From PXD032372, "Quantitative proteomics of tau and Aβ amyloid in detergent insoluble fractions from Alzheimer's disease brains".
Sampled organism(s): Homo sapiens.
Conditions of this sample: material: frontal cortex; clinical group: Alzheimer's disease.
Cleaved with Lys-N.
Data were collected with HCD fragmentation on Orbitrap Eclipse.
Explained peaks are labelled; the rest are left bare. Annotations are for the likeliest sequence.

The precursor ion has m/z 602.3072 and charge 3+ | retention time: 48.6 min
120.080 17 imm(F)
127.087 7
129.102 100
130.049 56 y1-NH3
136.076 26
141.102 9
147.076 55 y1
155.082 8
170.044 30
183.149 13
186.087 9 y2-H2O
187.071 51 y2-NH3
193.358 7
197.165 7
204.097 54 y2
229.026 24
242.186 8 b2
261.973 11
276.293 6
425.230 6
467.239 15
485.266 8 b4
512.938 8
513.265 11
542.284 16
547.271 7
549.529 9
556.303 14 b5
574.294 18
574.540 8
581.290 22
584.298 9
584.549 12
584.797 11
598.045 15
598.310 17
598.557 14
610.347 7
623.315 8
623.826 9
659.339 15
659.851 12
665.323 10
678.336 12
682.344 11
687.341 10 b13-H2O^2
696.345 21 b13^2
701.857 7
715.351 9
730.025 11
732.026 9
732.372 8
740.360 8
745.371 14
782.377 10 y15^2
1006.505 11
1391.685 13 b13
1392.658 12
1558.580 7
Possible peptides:
1. KLNEAKEEFTSGGPLGQ (probable)
Formula: C78H125N21O28
Theoretical neutral mass: 1803.9003 Da
Mass error: -0.3 ppm
Cleavages seen: 6 of 16
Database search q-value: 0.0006
Protein match: Platelet-activating factor acetylhydrolase IB subunit beta (PAFAH1B1, P43034)
Protein positions: 71-87
Observed mass: 1803.900 Da
Order taken from the database: K1-L2, N3-E4, K6-G13, P14-L15